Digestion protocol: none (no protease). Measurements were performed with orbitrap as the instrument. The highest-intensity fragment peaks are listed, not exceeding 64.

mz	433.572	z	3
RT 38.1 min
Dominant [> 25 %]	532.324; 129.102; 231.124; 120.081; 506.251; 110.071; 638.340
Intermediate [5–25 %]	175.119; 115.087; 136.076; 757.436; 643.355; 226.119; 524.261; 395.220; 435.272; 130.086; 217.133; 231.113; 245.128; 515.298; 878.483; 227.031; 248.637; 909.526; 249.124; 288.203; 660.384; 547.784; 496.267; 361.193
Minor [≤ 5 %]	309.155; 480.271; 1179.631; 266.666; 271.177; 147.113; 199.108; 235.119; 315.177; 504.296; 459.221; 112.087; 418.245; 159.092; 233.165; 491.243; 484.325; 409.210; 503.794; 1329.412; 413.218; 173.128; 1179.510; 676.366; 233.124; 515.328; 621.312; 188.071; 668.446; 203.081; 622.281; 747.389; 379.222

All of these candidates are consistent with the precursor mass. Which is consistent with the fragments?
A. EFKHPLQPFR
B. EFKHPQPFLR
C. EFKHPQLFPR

B (EFKHPQPFLR).

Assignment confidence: very high
Ions assigned:
* 110.071 = imm. H
* 112.087 = imm. R-NH3
* 120.081 = imm. F
* 175.119 = y1
* 217.133 = int PF-CO
* 226.119 = int PQ
* 235.119 = int HP
* 245.128 = int PF
* 249.124 = a2
* 266.666 = y4++
* 271.177 = y2-NH3
* 288.203 = y2
* 379.222 = y6++
* 418.245 = y3-NH3
* 435.272 = y3
* 506.251 = b8++
* 515.298 = y4-NH3
* 524.261 = b4-H2O
* 532.324 = y4
* 621.312 = b5-H2O
* 643.355 = y5-NH3
* 660.384 = y5
* 757.436 = y6